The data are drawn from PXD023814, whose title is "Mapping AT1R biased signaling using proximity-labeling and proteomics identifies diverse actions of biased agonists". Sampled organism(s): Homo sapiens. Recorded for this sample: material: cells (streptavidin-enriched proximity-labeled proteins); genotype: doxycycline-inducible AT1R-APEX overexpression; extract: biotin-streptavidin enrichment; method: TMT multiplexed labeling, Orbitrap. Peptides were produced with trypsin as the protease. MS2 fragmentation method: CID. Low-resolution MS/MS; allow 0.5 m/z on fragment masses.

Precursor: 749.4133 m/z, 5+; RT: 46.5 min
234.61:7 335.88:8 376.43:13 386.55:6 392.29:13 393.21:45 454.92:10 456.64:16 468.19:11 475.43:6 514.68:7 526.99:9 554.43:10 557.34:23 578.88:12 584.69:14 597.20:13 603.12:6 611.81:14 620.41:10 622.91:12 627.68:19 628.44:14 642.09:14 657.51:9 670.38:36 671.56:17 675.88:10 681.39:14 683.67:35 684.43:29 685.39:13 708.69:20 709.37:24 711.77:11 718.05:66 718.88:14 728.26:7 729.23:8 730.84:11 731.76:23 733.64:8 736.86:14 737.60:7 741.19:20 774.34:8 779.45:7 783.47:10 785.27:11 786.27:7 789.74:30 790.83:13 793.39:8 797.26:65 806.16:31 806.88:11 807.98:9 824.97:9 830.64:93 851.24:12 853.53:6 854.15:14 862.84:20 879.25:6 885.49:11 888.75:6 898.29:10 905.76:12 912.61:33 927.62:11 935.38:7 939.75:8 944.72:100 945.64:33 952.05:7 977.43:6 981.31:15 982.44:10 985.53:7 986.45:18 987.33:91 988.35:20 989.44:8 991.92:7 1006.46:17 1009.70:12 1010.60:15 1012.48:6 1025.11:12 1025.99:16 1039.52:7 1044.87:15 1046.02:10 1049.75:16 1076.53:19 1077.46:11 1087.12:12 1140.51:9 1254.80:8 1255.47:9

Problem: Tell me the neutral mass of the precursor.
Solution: Applying (m/z − 1.00728) × 5 yields 3742.030 Da.

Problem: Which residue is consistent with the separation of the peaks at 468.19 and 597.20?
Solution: Observed difference: 129.01. Matching residue: glutamate (E). Residue mass: 129.04.

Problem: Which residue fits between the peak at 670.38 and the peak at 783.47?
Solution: It works out to 113.09, which fits leucine or isoleucine (L/I) (residue mass 113.08).

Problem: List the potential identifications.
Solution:
1) [TMT6plex]-QAQILEPK[TMT6plex]PEPSLEIK[TMT6plex]PEQDGMEHVGR - 0.99

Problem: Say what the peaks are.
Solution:
944.72 y21+++
830.64 b16+++
987.33 b20+++
718.05 y17+++
797.26 b10++
393.21 y7++
670.38 b4+
912.61 b6+
557.34 b3+
671.56 b4+ isotope
597.20 y5+
1009.70 b7+
468.19 y4+
785.27 y7+
927.62 y14++
783.47 b5+
1140.51 y18++ or y10-NH3+
793.39 y19+++
1254.80 y11+
514.68 y9++
234.61 y4++
786.27 y7+ isotope
728.26 y6+